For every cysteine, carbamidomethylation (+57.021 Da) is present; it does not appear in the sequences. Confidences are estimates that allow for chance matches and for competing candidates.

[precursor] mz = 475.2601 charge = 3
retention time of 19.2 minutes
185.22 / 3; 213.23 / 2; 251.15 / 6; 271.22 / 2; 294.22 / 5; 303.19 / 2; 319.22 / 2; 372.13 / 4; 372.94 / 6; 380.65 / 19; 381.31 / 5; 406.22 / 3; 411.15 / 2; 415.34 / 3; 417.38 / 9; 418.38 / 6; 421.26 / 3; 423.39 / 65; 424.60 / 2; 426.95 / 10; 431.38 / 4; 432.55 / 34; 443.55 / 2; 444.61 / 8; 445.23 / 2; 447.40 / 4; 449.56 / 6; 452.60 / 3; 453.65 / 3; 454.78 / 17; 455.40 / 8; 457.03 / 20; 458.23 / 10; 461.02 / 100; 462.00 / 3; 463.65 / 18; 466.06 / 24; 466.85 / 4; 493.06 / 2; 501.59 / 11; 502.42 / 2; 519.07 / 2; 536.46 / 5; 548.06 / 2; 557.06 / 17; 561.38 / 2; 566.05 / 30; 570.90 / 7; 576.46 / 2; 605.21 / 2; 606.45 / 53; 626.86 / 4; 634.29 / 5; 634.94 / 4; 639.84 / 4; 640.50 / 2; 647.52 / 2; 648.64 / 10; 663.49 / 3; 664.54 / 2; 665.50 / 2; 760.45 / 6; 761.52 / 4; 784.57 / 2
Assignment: [Carbamyl]-LHELKPSEGSRK
Confidence: 90%
Not ruled out: none found
PTMs: carbamylation on the N-terminus
Chemical formula: C60H102N20O20
Calculated monoisotopic mass: 1422.7579 Da
Share of listed intensity explained: 29%
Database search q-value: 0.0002
Organism: Bacillus subtilis
Measured neutral mass: 1422.758 Da
Residues the ladder does not order: L1-H2, S7-E8, G9-S10
Peak identities:
185.22 / 3 [n/a]; 213.23 / 2 [n/a]; 251.15 / 6 [n/a]; 271.22 / 2 [n/a]; 294.22 / 5 [b2]; 303.19 / 2 [n/a]; 319.22 / 2 [n/a]; 372.13 / 4 [n/a]; 372.94 / 6 [n/a]; 380.65 / 19 [y7²⁺]; 381.31 / 5 [n/a]; 406.22 / 3 [n/a]; 411.15 / 2 [n/a]; 415.34 / 3 [n/a]; 417.38 / 9 [n/a]; 418.38 / 6 [n/a]; 421.26 / 3 [n/a]; 423.39 / 65 [y11³⁺ or b3]; 424.60 / 2 [n/a]; 426.95 / 10 [b11³⁺]; 431.38 / 4 [n/a]; 432.55 / 34 [n/a]; 443.55 / 2 [n/a]; 444.61 / 8 [y8²⁺]; 445.23 / 2 [n/a]; 447.40 / 4 [y4]; 449.56 / 6 [n/a]; 452.60 / 3 [n/a]; 453.65 / 3 [n/a]; 454.78 / 17 [n/a]; 455.40 / 8 [n/a]; 457.03 / 20 [n/a]; 458.23 / 10 [n/a]; 461.02 / 100 [n/a]; 462.00 / 3 [n/a]; 463.65 / 18 [n/a]; 466.06 / 24 [n/a]; 466.85 / 4 [n/a]; 493.06 / 2 [n/a]; 501.59 / 11 [y9²⁺]; 502.42 / 2 [n/a]; 519.07 / 2 [n/a]; 536.46 / 5 [n/a]; 548.06 / 2 [n/a]; 557.06 / 17 [y10-H2O²⁺]; 561.38 / 2 [b10²⁺]; 566.05 / 30 [y10²⁺]; 570.90 / 7 [n/a]; 576.46 / 2 [n/a]; 605.21 / 2 [n/a]; 606.45 / 53 [n/a]; 626.86 / 4 [n/a]; 634.29 / 5 [n/a]; 634.94 / 4 [n/a]; 639.84 / 4 [n/a]; 640.50 / 2 [n/a]; 647.52 / 2 [n/a]; 648.64 / 10 [n/a]; 663.49 / 3 [y6]; 664.54 / 2 [n/a]; 665.50 / 2 [n/a]; 760.45 / 6 [y7]; 761.52 / 4 [n/a]; 784.57 / 2 [n/a]

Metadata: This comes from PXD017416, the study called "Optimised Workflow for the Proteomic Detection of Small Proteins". Species of origin: Bacillus subtilis subsp. subtilis str. 168. Sample details: strain: 168 trp+; material: cells; extract: Lys-C digest; method: LTQ Orbitrap Elite, CID. Fragmented using CID. MS2 resolution: low (0.5 m/z tolerance).